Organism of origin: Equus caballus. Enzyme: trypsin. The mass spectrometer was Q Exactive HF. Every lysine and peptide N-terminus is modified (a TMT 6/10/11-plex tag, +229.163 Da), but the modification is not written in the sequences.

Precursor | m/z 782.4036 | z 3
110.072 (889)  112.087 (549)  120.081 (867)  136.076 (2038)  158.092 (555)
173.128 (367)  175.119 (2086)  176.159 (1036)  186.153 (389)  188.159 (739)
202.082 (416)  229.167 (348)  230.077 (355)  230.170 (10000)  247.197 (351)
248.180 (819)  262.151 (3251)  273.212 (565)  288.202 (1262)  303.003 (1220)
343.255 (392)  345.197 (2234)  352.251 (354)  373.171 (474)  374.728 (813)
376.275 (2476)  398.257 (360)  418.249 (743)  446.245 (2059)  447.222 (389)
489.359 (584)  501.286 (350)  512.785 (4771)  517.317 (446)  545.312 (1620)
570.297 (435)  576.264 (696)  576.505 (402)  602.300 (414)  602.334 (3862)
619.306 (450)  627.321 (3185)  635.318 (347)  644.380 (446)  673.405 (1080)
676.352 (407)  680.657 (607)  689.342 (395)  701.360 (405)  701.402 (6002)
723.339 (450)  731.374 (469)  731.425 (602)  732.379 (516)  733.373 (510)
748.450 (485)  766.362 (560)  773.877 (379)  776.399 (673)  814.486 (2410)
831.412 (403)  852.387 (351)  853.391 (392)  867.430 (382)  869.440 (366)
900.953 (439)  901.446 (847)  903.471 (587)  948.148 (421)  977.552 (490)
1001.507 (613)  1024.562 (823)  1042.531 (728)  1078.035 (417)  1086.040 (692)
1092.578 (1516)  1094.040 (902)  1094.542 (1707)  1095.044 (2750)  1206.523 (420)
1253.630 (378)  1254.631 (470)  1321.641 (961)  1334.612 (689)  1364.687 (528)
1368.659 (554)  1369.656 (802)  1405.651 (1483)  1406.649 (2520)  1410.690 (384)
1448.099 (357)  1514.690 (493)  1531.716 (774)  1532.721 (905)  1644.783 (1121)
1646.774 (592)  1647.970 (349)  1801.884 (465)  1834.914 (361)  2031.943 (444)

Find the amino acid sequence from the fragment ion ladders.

The precursor, m/z 782.4036 with charge state 3+, has neutral mass 2344.189 Da.

y-ion series, C-terminus onward, starting at 19.018 (water plus a proton):
y1 175.119: +156.101 = R
y2 262.151: +87.032 = S
y4 748.450: +486.299 = a gap, perhaps E + K(+229.16)
y6 1024.562: +276.112 = a gap, perhaps E + F
y8 1253.630: +229.068 = a gap, perhaps D + N
y9 1368.659: +115.029 = D
y10 1531.716: +163.057 = Y
Intact peptide (MH+) less the final y ion: 813.48 = an unread stretch

From the N-terminus, the b series, with one proton (1.007) as its origin:
b1 345.197: +344.190 = D with the terminal +229.16
b2 446.245: +101.048 = T
b3 545.312: +99.067 = V
b4 602.334: +57.022 = G
b5 701.402: +99.068 = V
b6 814.486: +113.084 = L/I
b7 977.552: +163.066 = Y
b8 1092.578: +115.026 = D
b10 1321.641: +229.063 = a gap, perhaps D + N

What the steps support is DTVGVLYD[gap 229.063][gap 276.112][gap 486.299]SR; they leave the rest open. Read L as L or I.

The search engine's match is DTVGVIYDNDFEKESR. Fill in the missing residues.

229.063 = ND (calculated 229.070)
276.112 = FE (calculated 276.111)
486.299 = K(+229.16)E (calculated 486.300)
Total: 2344.195 Da calculated, 2344.189 Da from the precursor.

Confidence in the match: 99%
Ions assigned:
112.087: R-NH3 immonium
120.081: F immonium
136.076: Y immonium
158.092: y1-NH3
175.119: y1
202.082: internal-DN-CO
230.077: internal-DN
230.170: whole tag
262.151: y2
345.197: b1
374.728: y4++
418.249: a2
446.245: b2
512.785: y6++
517.317: a3
545.312: b3
570.297: y7++
602.334: b4
627.321: y8++
673.405: a5
701.402: b5
731.425: y4-NH3
748.450: y4
766.362: y10++
776.399: precursor-H2O+++
814.486: b6
900.953: y13++
901.446: y13++ isotope
977.552: b7
1024.562: y6
1042.531: b14++
1086.040: b15++
1092.578: b8
1253.630: y8
1254.631: y8 isotope
1321.641: b10
1368.659: y9
1369.656: y9 isotope
1514.690: y10-NH3
1531.716: y10
1532.721: y10 isotope